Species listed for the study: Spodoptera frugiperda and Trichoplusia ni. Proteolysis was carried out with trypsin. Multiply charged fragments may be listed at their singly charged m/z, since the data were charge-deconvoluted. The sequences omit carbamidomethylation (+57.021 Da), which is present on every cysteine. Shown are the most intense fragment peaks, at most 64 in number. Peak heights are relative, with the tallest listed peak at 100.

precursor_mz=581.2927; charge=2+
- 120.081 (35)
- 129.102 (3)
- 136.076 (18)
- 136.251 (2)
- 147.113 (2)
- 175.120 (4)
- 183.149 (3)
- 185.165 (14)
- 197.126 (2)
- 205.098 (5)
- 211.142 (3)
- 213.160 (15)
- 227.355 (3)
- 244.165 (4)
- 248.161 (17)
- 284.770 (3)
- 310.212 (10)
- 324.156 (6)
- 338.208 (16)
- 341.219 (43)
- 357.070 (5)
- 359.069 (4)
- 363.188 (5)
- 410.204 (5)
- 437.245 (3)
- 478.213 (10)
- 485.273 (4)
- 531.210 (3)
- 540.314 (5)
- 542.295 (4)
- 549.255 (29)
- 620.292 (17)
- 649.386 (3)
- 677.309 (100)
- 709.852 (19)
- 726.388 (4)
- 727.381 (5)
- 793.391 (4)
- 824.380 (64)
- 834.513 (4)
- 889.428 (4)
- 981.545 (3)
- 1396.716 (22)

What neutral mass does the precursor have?
In daltons, 1160.571, from (m/z − 1.00728) × 2.

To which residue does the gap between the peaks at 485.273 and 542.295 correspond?
gap=57.022; residue=glycine (G); residue mass=57.021

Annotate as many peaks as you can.
y1 (147.113), y2 (248.161), y3 (363.188), y4 (478.213), y5 (549.255), y6 (620.292), y7 (677.309), y8 (824.380), b3 (338.208), b4 (485.273), b5 (542.295), y1-H2O (129.102), a2 (197.126), a3 (310.212), int(FG) (205.098), Imm-F (120.081)

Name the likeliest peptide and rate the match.
(pyro)-QLIFGAADDTK (confident)

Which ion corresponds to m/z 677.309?
Peak m/z 677.309 -> y7: the last 7 residues (GAADDTK), charge 1+.